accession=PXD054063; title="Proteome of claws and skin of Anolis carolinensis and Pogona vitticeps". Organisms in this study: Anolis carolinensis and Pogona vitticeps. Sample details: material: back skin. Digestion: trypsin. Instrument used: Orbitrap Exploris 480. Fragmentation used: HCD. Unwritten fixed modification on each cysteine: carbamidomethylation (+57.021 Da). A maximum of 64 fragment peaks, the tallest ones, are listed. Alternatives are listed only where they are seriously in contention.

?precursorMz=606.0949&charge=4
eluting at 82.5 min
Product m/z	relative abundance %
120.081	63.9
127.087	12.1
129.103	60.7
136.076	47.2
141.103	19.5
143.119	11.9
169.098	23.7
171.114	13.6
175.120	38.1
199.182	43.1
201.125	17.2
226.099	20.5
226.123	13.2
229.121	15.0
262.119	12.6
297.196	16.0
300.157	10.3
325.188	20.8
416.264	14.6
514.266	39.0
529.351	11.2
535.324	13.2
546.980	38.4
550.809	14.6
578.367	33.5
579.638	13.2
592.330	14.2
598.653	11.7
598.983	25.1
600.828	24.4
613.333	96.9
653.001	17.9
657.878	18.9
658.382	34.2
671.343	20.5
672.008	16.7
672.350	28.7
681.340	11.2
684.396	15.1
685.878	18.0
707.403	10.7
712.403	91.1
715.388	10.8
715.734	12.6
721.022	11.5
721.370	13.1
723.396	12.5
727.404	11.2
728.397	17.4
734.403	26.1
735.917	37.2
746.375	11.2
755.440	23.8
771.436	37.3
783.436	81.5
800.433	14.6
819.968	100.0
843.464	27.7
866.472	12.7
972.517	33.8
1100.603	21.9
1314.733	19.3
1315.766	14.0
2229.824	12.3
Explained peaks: y1 175.120, y3 416.264, y4 529.351, y5 658.382, y7 843.464, y8 972.517, y9 1100.603, y9^2 550.809, y11 1314.733, y11^2 657.878, y12^2 707.403, y13^2 735.917, y14^2 771.436, y15^2 819.968, y15^3 546.980, b4 514.266, b5 613.333, b6 712.403, b7 783.436, y13-NH3^2 727.404, a7 755.440, int(AP-CO) 141.103, int(VA-CO) 143.119, int(AP) 169.098, int(VA) 171.114, int(VT) 201.125, int(DL) 229.121, int(PAGV) 325.188
Assignment: REDLVVAPAGVTLKEANEILQR
Certainty: secure
Modified residues: none; Precursor error: +4.9 ppm; Cleavages seen: 15 of 21; Observed mass: 2420.350 Da; Order not shown by the fragments: R1-L4, T12-L13, A16-N17, L20-Q21